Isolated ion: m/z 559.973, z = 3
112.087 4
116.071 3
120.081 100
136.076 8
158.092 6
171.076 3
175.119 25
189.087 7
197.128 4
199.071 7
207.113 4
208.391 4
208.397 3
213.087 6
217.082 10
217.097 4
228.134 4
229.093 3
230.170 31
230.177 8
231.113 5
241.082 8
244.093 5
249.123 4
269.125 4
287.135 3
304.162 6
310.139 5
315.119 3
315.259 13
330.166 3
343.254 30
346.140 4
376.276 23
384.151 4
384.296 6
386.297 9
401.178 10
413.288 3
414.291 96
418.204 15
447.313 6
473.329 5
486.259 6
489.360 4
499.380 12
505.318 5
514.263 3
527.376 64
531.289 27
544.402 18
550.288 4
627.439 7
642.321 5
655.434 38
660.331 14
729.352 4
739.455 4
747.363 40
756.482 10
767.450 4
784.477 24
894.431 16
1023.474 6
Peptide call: [TMT6plex]-LALQEFSELNER
Estimated confidence: very strong
Modifications: a TMT 6/10/11-plex tag on the N-terminus | Monoisotopic mass: 1676.8936 Da | Intensity explained: 80% | Bonds covered: 11 of 11 | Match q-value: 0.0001 | From protein: Serine/threonine-protein kinase MRCK beta (CDC42BPB, Q9Y5S2) | Location: 572-583 | Taxon: Homo sapiens | Neutral mass: 1676.897 Da
Assigned peaks: imm(F) (120.081) | b2 (414.291) | b3 (527.376) | y6 (747.363) | b4 (655.434) | tag ion (230.170) | b1 (343.254) | y4 (531.289) | y1 (175.119) | b5 (784.477) | y7 (894.431) | y3 (418.204) | y5 (660.331) | a1 (315.259) | a3 (499.380) | a5 (756.482) | int SE (217.082) | y3-NH3 (401.178) | a2 (386.297) | int SE-CO (189.087) | a4 (627.439) | int SE-H2O (199.071) | y8 (1023.474) | y1-NH3 (158.092) | y2 (304.162) | y5-H2O (642.321) | int NE (244.093) | int LN (228.134) | imm(R-NH3) (112.087) | b5-NH3 (767.450) | y6-H2O (729.352) | y2-NH3 (287.135) | int SEL (330.166) | y4-NH3 (514.263)

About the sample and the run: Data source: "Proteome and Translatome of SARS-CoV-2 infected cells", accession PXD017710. Organism of origin: Homo sapiens. Proteins were cut into peptides with trypsin. Peptides were fragmented with HCD and the spectra were recorded on Q Exactive HF.